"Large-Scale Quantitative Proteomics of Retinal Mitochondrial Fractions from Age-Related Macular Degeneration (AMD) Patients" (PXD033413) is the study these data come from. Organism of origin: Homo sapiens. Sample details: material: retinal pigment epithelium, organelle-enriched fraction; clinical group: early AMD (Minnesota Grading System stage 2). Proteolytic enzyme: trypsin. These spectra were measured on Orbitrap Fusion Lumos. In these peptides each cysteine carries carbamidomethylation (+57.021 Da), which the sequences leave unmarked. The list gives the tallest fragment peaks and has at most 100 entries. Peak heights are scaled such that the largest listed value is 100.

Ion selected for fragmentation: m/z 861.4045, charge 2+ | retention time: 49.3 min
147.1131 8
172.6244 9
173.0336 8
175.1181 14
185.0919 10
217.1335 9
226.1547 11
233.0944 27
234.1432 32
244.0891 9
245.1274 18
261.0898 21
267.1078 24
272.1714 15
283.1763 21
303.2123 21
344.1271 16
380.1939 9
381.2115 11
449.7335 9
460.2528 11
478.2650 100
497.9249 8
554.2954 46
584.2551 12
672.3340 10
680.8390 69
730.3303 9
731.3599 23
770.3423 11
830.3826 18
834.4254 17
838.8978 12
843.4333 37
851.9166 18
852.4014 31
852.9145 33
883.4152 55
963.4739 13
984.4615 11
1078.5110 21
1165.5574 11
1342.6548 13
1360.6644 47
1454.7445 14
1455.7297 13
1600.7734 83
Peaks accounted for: y1 (147.1131); y2 (234.1432); y3 (381.2115); y4 (478.2650); y7 (834.4254); y8 (963.4739); y9 (1078.5110); y12 (1360.6644); y12^2 (680.8390); y13^2 (731.3599); b2 (261.0898); y4-18 (460.2528); y12-18 (1342.6548); y12-17^2 (672.3340); b3-18 (344.1271); a2 (233.0944); precursor-18^2 (852.4014); PF-28 internal (217.1335); PF internal (245.1274); PGK internal (283.1763)
Match: EMTPGKDEDQLPFSK, 0.99
PTMs: none
Precursor error: -1.9 ppm
Share of listed intensity explained: 50%
Backbone bonds with an ion: 9 of 14
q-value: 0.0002
Residues the ladder does not order: E1-M2, P4-K6, D9-L11